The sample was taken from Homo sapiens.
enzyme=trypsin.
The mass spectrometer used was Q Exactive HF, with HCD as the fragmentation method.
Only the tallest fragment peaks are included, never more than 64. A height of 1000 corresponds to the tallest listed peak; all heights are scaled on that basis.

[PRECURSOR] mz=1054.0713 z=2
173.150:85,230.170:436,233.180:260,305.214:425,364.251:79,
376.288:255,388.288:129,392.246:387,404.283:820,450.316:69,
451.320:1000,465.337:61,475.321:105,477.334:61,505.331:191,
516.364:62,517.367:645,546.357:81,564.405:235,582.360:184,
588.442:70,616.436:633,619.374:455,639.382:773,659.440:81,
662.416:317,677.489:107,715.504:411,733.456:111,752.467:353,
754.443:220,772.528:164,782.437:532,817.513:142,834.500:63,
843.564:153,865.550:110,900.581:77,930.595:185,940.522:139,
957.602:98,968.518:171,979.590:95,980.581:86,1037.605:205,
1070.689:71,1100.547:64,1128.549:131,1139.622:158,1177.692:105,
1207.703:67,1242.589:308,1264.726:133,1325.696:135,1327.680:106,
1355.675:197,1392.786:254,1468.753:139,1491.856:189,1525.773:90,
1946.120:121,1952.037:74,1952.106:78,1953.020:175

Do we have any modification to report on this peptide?
Yes, list a TMTpro tag on the N-terminus, carbamidomethylation on C6 and a TMTpro tag on K12.

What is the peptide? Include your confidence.
(tmtpro)-SLNYWC(cam)NLLGMK(tmtpro) - high

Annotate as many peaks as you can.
{"451.32": "y1", "639.38": "y3", "782.44": "b4", "619.37": "b3", "305.21": "tag ion", "392.25": "b1", "752.47": "y4", "1242.59": "b7", "754.44": "a4", "1355.68": "b8", "505.33": "b2", "582.36": "y2", "968.52": "b5", "1139.62": "y7", "940.52": "a5", "1468.75": "b9", "1325.70": "y8", "1128.55": "b6", "865.55": "y5", "1327.68": "a8", "979.59": "y6", "1525.77": "b10", "364.25": "a1", "1100.55": "a6", "477.33": "a2"}

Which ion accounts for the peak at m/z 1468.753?
Ion: b9. m/z: 1468.753. Corresponds to the first 9 residues (SLNYWCNLL), charge 1+.